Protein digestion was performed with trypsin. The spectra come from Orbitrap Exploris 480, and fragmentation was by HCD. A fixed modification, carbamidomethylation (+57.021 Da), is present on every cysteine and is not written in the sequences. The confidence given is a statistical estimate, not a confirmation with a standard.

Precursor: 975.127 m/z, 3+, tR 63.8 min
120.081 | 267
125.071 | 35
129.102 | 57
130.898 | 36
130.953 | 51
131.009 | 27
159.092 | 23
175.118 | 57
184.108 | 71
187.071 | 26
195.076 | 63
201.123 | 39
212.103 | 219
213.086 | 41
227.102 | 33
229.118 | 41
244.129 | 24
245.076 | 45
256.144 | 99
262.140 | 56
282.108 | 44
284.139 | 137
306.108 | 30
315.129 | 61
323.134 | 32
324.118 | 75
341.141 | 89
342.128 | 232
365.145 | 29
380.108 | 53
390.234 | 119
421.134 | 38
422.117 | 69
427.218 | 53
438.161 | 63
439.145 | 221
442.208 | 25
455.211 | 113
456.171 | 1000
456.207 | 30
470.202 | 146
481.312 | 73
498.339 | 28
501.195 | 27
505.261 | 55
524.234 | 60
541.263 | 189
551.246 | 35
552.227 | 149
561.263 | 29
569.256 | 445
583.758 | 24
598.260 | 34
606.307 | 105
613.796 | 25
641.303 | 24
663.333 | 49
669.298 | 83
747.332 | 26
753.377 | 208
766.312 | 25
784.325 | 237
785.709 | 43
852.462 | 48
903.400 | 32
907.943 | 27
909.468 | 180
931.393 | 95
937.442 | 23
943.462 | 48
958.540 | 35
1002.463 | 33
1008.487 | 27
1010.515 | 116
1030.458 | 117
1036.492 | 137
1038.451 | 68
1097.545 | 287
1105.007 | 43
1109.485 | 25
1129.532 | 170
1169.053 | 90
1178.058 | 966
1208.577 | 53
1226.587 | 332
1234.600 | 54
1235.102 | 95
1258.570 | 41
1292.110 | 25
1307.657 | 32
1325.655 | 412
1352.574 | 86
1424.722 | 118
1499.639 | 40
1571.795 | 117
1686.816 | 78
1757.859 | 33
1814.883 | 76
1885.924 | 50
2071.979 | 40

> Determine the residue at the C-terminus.
K, that is, lysine.

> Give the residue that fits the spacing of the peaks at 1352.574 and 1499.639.
The observed gap, 147.065, agrees with the residue mass of phenylalanine (F), 147.068.

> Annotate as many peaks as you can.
[(262.14, "y2"), (390.23, "y3"), (505.26, "y4"), (606.31, "y5"), (753.38, "y6"), (909.47, "y8"), (1010.52, "y9"), (1097.55, "y10"), (1226.59, "y11"), (613.80, "y11^2+"), (1325.66, "y12"), (663.33, "y12^2+"), (1424.72, "y13"), (1571.80, "y14"), (1686.82, "y15"), (1757.86, "y16"), (1814.88, "y17"), (907.94, "y17^2+"), (1885.92, "y18"), (943.46, "y18^2+"), (2071.98, "y20"), (1036.49, "y20^2+"), (1129.53, "y21^2+"), (1178.06, "y22^2+"), (1234.60, "y23^2+"), (1292.11, "y24^2+"), (212.10, "b2"), (456.17, "b4"), (569.26, "b5"), (1038.45, "b9"), (1109.49, "b10"), (1352.57, "b13"), (1499.64, "b14"), (129.10, "y1-18"), (244.13, "y2-18"), (1208.58, "y11-18"), (1307.66, "y12-18"), (1169.05, "y22-18^2+"), (195.08, "b2-17"), (323.13, "b3-18"), (324.12, "b3-17"), (438.16, "b4-18"), (439.15, "b4-17"), (551.25, "b5-18"), (552.23, "b5-17"), (184.11, "a2"), (541.26, "a5"), (187.07, "internal-GE"), (201.12, "internal-DI-28"), (227.10, "internal-PE"), (229.12, "internal-DI"), (245.08, "internal-ED"), (256.14, "internal-PW-28"), (284.14, "internal-PW"), (315.13, "internal-GEAG"), (342.13, "internal-PED"), (455.21, "internal-PEDI"), (470.20, "internal-PWGE"), (598.26, "internal-PWGEAG"), (120.08, "Imm-F"), (159.09, "Imm-W"), (1235.10, "y23^2+ 13C")]

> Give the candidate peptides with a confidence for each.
{"NPEDIPWGEAGADFVVESTGVFTDKDK": 0.99}

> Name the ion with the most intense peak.
m/z 456.171 represents b4, namely the first 4 residues (NPED), charge 1+.

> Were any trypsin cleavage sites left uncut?
Missed after K25; count 1.